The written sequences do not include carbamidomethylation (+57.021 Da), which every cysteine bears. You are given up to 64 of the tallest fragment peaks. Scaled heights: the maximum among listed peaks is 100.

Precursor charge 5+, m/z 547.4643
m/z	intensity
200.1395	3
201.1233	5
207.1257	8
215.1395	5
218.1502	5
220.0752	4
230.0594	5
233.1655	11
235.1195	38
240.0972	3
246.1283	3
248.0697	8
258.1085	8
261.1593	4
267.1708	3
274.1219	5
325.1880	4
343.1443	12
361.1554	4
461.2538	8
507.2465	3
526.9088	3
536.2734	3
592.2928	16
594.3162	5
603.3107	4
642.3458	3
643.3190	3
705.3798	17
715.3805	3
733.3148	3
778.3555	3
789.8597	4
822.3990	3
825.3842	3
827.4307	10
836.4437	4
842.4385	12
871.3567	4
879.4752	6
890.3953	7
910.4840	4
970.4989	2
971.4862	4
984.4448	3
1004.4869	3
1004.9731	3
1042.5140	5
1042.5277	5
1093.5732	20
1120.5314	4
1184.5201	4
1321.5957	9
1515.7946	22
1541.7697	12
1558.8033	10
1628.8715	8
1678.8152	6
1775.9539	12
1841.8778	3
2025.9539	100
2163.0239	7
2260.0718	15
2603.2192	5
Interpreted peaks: 200.1395 is y2-H2O, 201.1233 is y2-NH3, 207.1257 is int PH-CO, 218.1502 is y2, 220.0752 is int CS-CO, 230.0594 is int CS-H2O, 235.1195 is int PH, 240.0972 is int EQ-H2O, 246.1283 is a2, 248.0697 is int CS, 258.1085 is int EQ, 274.1219 is b2, 343.1443 is b3-H2O, 361.1554 is b3, 461.2538 is y4, 526.9088 is b13+++, 592.2928 is y5, 642.3458 is y11++, 705.3798 is y6, 789.8597 is b13++, 842.4385 is y7, 971.4862 is y8, 1004.4869 is y17-H2O++, 1004.9731 is y17-NH3++, 1042.5140 is y9, 1321.5957 is b11, 1541.7697 is y13, 1678.8152 is y14, 1841.8778 is y15, 2025.9539 is y17, 2163.0239 is y18, 2260.0718 is y19, 2603.2192 is y22-NH3
Best candidate: ICSIPHPSYHEEQLAEHIMGWAK (almost certain, 99%)
Calculated mass: 2732.2839 Da; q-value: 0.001; Measured neutral mass: 2732.285 Da

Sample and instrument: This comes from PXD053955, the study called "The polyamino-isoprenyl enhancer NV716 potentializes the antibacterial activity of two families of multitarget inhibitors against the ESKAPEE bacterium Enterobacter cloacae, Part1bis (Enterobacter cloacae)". Organism: Enterobacter cloacae. Sample details: strain: ATCC 23355; material: cell lysate; extract: streptavidin enrichment of click-labelled proteins. The proteins underwent trypsin digestion. MS/MS acquired on Q Exactive Plus. These are deconvoluted peaks, so an ion of higher charge, the precursor included, can appear at its 1+ m/z.